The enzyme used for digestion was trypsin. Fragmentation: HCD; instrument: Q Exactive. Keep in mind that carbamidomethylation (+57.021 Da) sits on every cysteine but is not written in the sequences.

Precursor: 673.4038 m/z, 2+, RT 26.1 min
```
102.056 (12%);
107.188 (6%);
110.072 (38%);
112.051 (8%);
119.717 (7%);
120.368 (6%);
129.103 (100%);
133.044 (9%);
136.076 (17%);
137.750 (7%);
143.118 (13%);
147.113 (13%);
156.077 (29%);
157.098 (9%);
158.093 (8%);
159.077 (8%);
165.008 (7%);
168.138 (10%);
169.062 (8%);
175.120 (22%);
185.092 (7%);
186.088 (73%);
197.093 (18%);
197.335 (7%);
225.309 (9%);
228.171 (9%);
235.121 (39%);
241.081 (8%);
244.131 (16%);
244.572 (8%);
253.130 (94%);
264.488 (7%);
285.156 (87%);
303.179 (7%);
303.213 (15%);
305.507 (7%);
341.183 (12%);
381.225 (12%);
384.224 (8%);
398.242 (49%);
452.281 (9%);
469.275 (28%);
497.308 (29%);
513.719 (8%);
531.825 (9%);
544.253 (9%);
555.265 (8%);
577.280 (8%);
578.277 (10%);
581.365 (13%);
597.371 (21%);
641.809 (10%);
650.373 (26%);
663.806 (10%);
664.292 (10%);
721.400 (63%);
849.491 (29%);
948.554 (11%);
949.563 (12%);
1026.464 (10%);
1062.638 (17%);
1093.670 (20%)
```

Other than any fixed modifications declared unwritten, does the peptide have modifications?
No modifications to list.

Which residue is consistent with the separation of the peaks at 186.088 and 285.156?
The gap comes to 99.068. The residue that fits is valine (V), residue mass 99.068.

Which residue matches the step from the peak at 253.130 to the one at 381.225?
Here the gap is 128.095, a match for lysine (K) with its residue mass of 128.095.

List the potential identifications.
GQVLVKPGSVKPH
How sure: 99%

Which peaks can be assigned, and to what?
156.077 -> y1; 253.130 -> y2; 381.225 -> y3; 721.400 -> y7; 849.491 -> y8; 948.554 -> y9; 186.088 -> b2; 285.156 -> b3; 398.242 -> b4; 497.308 -> b5; 1093.670 -> b11; 235.121 -> y2-18; 169.062 -> b2-17; 158.093 -> a2; 228.171 -> internal VK; 244.131 -> internal GSV; 341.183 -> internal PGSV; 469.275 -> internal PGSVK; 110.072 -> imm. H; 949.563 -> y9 iso1